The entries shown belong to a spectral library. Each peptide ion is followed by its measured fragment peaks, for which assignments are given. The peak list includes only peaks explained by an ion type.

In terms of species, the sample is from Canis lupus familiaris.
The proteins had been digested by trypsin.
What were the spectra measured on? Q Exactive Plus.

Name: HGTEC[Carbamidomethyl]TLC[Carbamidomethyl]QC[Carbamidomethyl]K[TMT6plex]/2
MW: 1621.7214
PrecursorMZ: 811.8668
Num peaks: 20
102.0548 5 imm E
110.0715 100 imm H
133.0427 4 imm C(cam)
167.0923 13 a2
195.0872 62 b2
230.1702 39 cleaved tag
296.1357 13 b3
376.2755 36 y1
425.1752 13 b4
536.3049 15 y2
585.2186 5 b5
664.3638 8 y3
668.2389 5 b6-H2O
802.8603 15 precursor-H2O(2+)
824.3977 24 y4
937.4742 11 y5
1038.5143 14 y6
1198.5608 5 y7
1428.6360 6 y9
1485.6521 11 y10
Probability correct: 0.99

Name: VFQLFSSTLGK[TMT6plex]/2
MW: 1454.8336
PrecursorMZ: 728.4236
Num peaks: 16
101.0714 51 imm Q
120.0809 84 imm F
219.1490 29 a2
230.1701 100 cleaved tag
247.1442 24 b2
375.2025 40 b3
376.2752 42 y1
389.2168 10 internal FQL
433.2969 46 y2
488.2868 5 b4
546.3809 19 y3
647.4272 20 y4
734.4626 21 y5
821.4936 36 y6
968.5610 33 y7
1081.6427 10 y8
Probability correct: 0.99

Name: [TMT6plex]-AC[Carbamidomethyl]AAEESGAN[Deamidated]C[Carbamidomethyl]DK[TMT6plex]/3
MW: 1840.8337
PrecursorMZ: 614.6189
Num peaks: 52
102.0553 61 imm E
133.0437 9 imm C(cam)
145.0607 15 internal SG
159.0762 7 internal AN[Deamidated]-CO
187.0712 4 internal AN[Deamidated]
201.0869 9 internal AE
216.0977 4 internal SGA
230.1701 42 cleaved tag
241.0817 14 internal EE-H2O
248.0695 13 internal N[Deamidated]C[Carbamidomethyl]-CO
259.0923 15 internal EE
273.2118 5 a1
276.0645 13 internal N[Deamidated]C[Carbamidomethyl]
301.2070 13 b1
326.1703 12 y3(2+)
331.1246 2 internal SGAN[Deamidated]
347.1024 2 internal AN[Deamidated]C[Carbamidomethyl]
374.6775 2 y4-H2O(2+)
376.2753 84 y1
383.6835 11 y4(2+)
391.0912 2 internal N[Deamidated]C[Carbamidomethyl]D
419.2025 4 y5(2+)
433.2432 4 a2
461.2374 28 b2
473.2924 3 y2-H2O
491.3024 100 y2
504.2798 12 a3
532.2749 68 b3
575.3166 11 a4
603.3118 92 b4
651.3332 41 y3
704.3589 13 a5
732.3540 80 b5
748.3481 9 y4-H2O
749.3383 6 y4-NH3
766.3599 61 y4
833.4024 8 a6
837.3979 11 y5
843.3822 3 b6-H2O
861.3960 29 b6
876.4016 2 y6-H2O
894.4167 13 y6
920.4373 4 a7
930.4237 4 b7-H2O
948.4286 12 b7
963.4398 2 y7-H2O
981.4524 7 y7
987.4428 6 b8-H2O
1005.4496 18 b8
1048.4855 3 a9
1076.4884 7 b9
1191.5037 3 b10
Probability correct: 0.99